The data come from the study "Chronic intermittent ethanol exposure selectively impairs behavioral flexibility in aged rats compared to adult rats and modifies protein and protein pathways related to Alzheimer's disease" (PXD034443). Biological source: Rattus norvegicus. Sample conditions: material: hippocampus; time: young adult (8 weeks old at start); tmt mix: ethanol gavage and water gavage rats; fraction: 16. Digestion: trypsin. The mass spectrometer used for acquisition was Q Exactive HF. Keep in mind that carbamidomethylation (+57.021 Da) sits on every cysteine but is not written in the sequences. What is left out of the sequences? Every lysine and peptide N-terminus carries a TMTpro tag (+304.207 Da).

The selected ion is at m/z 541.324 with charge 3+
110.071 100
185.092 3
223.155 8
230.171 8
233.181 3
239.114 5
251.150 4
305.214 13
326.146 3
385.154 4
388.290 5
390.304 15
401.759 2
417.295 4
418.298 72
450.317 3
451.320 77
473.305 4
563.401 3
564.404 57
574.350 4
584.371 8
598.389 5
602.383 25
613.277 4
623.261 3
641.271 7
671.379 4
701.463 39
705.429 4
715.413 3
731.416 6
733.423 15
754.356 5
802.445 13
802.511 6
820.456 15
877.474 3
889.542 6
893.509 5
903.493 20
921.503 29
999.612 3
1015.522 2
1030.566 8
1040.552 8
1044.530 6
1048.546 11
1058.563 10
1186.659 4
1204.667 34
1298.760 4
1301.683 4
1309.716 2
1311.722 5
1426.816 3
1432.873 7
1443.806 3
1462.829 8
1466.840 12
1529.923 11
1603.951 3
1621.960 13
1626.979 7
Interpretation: IPSMSTHIK (0.99)
Mods: only the fixed ones
Molecular formula: C60[13C]14H126N14[15N]4O19S
Monoisotopic mass: 1620.9518 Da
Matched intensity: 80%
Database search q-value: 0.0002
Source protein: Neurofilament heavy polypeptide (Nefh, P16884)
Position in protein: 425-433
Order not shown by the fragments: P2-S3
Ions assigned:
110.07	immonium H
185.09	internal-PS
223.16	internal-HI-CO
239.11	internal-TH
251.15	internal-HI
305.21	intact tag
326.15	internal-STH
390.30	a1
401.76	y4^2+
418.30	b1
451.32	y1
564.40	y2
584.37	b3-H2O
602.38	b3
641.27	internal-PSMSTH
701.46	y3
705.43	a4
715.41	b4-H2O
733.42	b4
802.45	b5-H2O
802.51	y4
820.46	b5
889.54	y5
893.51	a6
903.49	b6-H2O
921.50	b6
1030.57	a7
1040.55	b7-H2O
1058.56	b7
1186.66	y8-H2O
1204.67	y8
1621.96	prec